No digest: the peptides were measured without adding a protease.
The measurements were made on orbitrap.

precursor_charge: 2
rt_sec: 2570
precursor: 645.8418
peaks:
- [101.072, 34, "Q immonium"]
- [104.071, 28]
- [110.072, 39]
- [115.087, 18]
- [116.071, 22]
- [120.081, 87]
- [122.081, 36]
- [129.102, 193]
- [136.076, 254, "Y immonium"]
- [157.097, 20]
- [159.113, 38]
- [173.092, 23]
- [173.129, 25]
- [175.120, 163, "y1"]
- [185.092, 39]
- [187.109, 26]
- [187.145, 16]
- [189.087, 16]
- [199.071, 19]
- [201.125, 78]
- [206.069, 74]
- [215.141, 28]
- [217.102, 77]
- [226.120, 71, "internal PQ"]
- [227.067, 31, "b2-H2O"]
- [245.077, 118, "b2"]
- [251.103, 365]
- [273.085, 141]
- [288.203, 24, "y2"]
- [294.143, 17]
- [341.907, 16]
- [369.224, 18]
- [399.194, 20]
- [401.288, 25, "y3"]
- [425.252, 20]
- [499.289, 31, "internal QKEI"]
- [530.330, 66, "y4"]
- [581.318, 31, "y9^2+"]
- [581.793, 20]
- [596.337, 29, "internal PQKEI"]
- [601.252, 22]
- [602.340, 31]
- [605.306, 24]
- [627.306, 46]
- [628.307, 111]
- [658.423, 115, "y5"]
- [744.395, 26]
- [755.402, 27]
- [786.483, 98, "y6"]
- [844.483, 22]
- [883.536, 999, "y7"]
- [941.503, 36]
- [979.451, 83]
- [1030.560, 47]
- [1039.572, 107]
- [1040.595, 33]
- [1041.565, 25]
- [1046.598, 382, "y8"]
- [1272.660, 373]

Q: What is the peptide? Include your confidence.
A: EDYPQKEILR 0.99